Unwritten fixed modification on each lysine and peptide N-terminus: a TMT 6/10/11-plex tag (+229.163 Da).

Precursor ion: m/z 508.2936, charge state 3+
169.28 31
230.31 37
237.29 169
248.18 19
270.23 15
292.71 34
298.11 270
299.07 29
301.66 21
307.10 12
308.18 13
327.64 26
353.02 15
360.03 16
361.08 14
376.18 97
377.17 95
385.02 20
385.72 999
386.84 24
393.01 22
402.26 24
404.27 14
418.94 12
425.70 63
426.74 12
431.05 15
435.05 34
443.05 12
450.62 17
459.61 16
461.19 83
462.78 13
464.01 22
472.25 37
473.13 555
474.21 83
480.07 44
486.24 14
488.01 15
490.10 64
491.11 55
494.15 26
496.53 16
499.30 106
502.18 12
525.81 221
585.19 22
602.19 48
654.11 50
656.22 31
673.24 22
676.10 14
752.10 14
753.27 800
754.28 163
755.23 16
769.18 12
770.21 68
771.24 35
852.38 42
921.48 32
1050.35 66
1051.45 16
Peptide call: NFYVPAEPK (almost certain, 99%)
Chemical formula: C67[13C]8H113N13[15N]2O18; Theoretical neutral mass: 1521.8597 Da; Precursor mass error: -0.5 ppm; Share of listed intensity explained: 74%; Backbone bonds with an ion: 6 of 8; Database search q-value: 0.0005; Protein: Large ribosomal subunit protein uL30 (RPL7, P18124); Location: 80-88; Species: Homo sapiens; Observed mass: 1521.859 Da; Residues whose order the peaks leave open: N1-Y3
Annotation:
169.28 31 ?
230.31 37 ?
237.29 169 y2^2
248.18 19 ?
270.23 15 ?
292.71 34 ?
298.11 270 ?
299.07 29 ?
301.66 21 y3^2
307.10 12 ?
308.18 13 ?
327.64 26 ?
353.02 15 ?
360.03 16 ?
361.08 14 ?
376.18 97 y1
377.17 95 ?
385.02 20 ?
385.72 999 y5^2
386.84 24 ?
393.01 22 ?
402.26 24 ?
404.27 14 ?
418.94 12 ?
425.70 63 b5^2
426.74 12 ?
431.05 15 ?
435.05 34 y6^2
443.05 12 ?
450.62 17 ?
459.61 16 ?
461.19 83 b6^2
462.78 13 ?
464.01 22 ?
472.25 37 ?
473.13 555 y2
474.21 83 y2+i
480.07 44 ?
486.24 14 ?
488.01 15 ?
490.10 64 ?
491.11 55 ?
494.15 26 ?
496.53 16 ?
499.30 106 ?
502.18 12 ?
525.81 221 b7^2
585.19 22 y3-NH3
602.19 48 y3
654.11 50 b3
656.22 31 y4-NH3
673.24 22 y4
676.10 14 ?
752.10 14 ?
753.27 800 b4
754.28 163 b4+i
755.23 16 ?
769.18 12 ?
770.21 68 y5
771.24 35 y5+i
852.38 42 y6-NH3
921.48 32 b6
1050.35 66 b7
1051.45 16 b7+i

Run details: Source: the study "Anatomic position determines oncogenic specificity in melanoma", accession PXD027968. The sample was taken from Homo sapiens. Sample details: strain: WM3918; material: melanoma cells; genotype: CRKL overexpression; extract: anti-V5 immunoprecipitation; multiplexed groups: V5-tagged CRKL bait (6 replicates) and untagged CRKL control (5 replicates). Enzymatic digestion was performed using trypsin. MS instrument: Orbitrap Fusion Lumos | fragmentation: CID. Fragment masses are of low resolution, good to about 0.5 m/z.